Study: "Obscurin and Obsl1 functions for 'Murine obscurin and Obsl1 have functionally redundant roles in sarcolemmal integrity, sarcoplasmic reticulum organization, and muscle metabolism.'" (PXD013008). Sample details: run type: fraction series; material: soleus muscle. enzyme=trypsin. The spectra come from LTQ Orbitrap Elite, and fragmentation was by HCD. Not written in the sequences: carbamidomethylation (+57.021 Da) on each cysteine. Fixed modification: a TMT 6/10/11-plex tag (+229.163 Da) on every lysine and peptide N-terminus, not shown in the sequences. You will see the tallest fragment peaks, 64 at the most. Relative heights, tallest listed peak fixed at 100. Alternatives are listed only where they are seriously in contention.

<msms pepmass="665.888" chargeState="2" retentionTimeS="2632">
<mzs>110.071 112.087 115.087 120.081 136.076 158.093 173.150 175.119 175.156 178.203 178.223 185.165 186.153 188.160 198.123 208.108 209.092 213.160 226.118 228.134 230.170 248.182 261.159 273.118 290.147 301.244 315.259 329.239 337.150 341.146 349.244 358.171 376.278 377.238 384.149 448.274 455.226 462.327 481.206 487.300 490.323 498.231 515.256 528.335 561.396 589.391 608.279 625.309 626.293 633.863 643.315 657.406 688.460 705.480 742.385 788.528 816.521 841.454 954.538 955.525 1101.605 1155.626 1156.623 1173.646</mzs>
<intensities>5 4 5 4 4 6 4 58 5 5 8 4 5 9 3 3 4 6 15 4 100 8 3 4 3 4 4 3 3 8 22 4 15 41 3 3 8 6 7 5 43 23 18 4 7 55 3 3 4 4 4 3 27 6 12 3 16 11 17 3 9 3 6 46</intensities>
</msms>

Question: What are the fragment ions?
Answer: y1 (175.119) | y2 (290.147) | y4 (515.256) | y5 (643.315) | y6 (742.385) | y7 (841.454) | y8 (954.538) | b1 (377.238) | b2 (490.323) | b3 (589.391) | b4 (688.460) | b5 (816.521) | y1-NH3 (158.093) | y2-NH3 (273.118) | y4-NH3 (498.231) | y5-H2O (625.309) | y5-NH3 (626.293) | a1 (349.244) | a2 (462.327) | a3 (561.396) | a5 (788.528) | internal-LV-CO (185.165) | internal-QP-CO (198.123) | internal-LV (213.160) | internal-QP (226.118) | internal-VQ (228.134) | internal-PQD (341.146) | Imm-R-NH3 (112.087) | Imm-F (120.081) | cleaved tag (230.170)

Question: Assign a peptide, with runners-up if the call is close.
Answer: FLVVQPQDR
Probability: 99%
Other contenders: n/a

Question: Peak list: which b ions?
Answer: b1, b2, b3, b4 and b5.

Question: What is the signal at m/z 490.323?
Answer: m/z 490.323 corresponds to b2, i.e. the first 2 residues (FL), charge 1+.